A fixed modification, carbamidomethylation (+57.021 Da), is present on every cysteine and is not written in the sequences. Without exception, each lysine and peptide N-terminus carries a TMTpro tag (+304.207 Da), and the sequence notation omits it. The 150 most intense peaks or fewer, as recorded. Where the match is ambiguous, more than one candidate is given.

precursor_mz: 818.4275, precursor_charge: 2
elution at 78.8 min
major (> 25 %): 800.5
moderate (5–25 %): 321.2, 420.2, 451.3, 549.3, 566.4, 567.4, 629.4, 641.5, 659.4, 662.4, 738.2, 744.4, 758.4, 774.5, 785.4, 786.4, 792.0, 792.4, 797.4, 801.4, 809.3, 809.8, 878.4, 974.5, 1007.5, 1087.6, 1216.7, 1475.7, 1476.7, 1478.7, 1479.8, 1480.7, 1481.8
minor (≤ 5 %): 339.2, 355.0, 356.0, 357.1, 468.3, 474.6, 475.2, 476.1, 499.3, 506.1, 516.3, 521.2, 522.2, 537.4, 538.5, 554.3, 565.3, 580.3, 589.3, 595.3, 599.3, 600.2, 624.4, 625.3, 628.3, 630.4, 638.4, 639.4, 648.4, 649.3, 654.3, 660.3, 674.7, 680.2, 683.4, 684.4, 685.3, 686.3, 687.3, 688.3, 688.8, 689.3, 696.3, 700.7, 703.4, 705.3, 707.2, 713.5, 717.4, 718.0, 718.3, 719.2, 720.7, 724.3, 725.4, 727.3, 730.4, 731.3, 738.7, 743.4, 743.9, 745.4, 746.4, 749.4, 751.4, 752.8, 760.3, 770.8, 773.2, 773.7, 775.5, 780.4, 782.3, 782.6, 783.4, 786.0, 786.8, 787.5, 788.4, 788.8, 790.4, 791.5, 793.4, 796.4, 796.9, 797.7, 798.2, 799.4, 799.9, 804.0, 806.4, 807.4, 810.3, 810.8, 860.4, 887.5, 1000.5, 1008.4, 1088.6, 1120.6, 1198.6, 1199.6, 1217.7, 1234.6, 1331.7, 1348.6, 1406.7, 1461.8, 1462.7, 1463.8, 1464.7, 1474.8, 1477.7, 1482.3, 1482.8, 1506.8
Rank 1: DELSEEINNLR
Assignment confidence: 99%
Mods: only the fixed ones
Molecular formula: C62[13C]7H115N17[15N]2O26
Calculated monoisotopic mass: 1634.8436 Da
Error: -1.9 ppm
Explained intensity: 20%
Backbone bonds with an ion: 10 of 10
From protein: Retrotransposon-derived protein PEG10 (PEG10, Q86TG7)
Location: 7-17
Precursor neutral mass: 1634.840 Da
Ion assignments: 420.2 [b1+], 499.3 [y4-NH3+], 549.3 [b2+], 629.4 [y5+], 630.4 [y5+ isotope], 662.4 [b3+], 731.3 [b4-H2O+], 749.4 [b4+], 758.4 [y6+], 809.3 [prec-H2O++], 878.4 [b5+], 887.5 [y7+], 974.5 [y8+], 1007.5 [b6+], 1008.4 [b6+ isotope], 1087.6 [y9+], 1088.6 [y9+ isotope], 1120.6 [b7+], 1216.7 [y10+], 1234.6 [b8+], 1331.7 [b9-NH3+], 1348.6 [b9+], 1461.8 [b10+], 1462.7 [b10+ isotope]

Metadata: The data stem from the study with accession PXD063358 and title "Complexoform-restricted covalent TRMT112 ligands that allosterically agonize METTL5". Sample: Homo sapiens. Recorded for this sample: strain: Ramos; material: cells; extract: streptavidin enrichment of probe-labelled proteins (protein-directed ABPP); method: TMT multiplex, MS3, Orbitrap; multiplexed conditions: DMSO or competitors FWG-1A, FWG-1B, FWG-2A, FWG-2B (50 µM, 3 h) followed by alkyne probes FWG-3A, FWG-3B, FWG-4A, FWG-4B (10 µM, 1 h); fraction: 03. Cleaved with trypsin. The spectra were recorded with CID fragmentation. MS2 resolution: low (0.5 m/z tolerance).